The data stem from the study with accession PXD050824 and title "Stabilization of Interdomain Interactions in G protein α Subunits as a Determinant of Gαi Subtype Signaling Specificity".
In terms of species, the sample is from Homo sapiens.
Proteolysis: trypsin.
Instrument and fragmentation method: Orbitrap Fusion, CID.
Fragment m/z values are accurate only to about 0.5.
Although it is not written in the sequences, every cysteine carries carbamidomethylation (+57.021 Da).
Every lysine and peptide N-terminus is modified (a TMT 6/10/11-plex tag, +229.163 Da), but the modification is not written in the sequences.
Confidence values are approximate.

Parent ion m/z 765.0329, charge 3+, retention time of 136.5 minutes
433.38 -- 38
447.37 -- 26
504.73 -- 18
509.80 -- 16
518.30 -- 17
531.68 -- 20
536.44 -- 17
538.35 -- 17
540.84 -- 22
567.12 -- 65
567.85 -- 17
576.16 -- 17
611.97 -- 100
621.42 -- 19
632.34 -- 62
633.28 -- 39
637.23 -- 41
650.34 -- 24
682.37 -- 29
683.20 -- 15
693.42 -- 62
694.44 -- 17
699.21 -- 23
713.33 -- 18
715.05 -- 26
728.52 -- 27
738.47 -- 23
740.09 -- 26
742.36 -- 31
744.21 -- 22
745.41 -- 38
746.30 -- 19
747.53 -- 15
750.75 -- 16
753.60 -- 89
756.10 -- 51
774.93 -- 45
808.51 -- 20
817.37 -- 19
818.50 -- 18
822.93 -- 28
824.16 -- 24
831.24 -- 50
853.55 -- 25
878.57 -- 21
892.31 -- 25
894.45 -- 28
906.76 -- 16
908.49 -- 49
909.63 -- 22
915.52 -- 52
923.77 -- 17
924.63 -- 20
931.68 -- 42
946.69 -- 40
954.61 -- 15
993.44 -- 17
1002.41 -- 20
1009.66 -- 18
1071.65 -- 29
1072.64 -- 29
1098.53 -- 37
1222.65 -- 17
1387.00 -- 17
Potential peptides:
#1 EYQLN[Deamidated]DSAAYYLNDLDR [0.95]
PTMs: deamidation on N5
Precursor mass error: +0.9 ppm
Matched intensity: 32%
Backbone bonds with an ion: 9 of 16
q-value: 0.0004
Observed mass: 2292.077 Da
Peaks accounted for: b9^2 611.97, y5 632.34, b10^2 693.42, b12^2 831.24, y7 908.49, b11^2 774.93, y6 745.41, y8 1071.65, b3 650.34, y7 13C 909.63, b5 878.57, b15^2 1002.41, y6 13C 746.30, b9 1222.65, y8^2 536.44, y4 518.30, b6 993.44